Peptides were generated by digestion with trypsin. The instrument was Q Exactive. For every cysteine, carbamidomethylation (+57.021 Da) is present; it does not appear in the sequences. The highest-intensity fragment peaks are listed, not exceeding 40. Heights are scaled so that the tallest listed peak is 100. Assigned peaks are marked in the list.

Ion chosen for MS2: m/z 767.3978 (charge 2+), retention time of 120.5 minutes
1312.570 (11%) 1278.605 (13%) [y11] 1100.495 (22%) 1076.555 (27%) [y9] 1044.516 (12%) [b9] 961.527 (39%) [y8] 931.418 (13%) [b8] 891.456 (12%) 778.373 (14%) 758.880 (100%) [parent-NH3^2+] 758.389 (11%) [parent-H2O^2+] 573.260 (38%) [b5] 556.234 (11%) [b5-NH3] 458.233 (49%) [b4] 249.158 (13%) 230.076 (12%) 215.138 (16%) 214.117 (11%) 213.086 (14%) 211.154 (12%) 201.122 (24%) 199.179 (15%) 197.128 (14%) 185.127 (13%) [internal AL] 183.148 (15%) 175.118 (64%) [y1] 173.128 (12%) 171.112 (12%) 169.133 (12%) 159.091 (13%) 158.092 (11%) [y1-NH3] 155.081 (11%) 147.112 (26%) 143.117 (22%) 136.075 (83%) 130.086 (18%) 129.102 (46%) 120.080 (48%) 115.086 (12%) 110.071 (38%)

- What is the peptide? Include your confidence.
  RVSDDMLNLMALR
Estimated probability: 0.99
Likely also present: GLDWVREEDPDVLCLQETK, 3+, precursor 768.04. Ions: y1 147.112, b2 171.112, y6 778.373, y7 891.456, b9 1100.495, b11 1312.570